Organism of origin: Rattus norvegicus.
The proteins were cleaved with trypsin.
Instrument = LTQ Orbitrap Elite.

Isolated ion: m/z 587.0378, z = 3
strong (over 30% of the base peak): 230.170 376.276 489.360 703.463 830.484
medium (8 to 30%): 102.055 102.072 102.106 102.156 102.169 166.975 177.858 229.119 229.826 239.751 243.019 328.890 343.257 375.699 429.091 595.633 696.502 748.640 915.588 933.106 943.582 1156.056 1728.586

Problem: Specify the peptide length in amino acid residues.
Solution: It has 12 residues.

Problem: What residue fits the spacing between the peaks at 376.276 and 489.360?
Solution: gap=113.084; residue=leucine or isoleucine (L/I); residue mass=113.084

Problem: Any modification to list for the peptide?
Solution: Yes, the peptide has a TMT 6/10/11-plex tag on the N-terminus and a TMT 6/10/11-plex tag on K12.

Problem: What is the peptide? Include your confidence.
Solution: [TMT6plex]-ILTTDGLIDVIK[TMT6plex] (very high)

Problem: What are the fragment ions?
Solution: 229.119 int. ID, 230.170 tag ion, 343.257 b1, 376.276 y1, 489.360 y2, 703.463 y4, 830.484 b6, 943.582 b7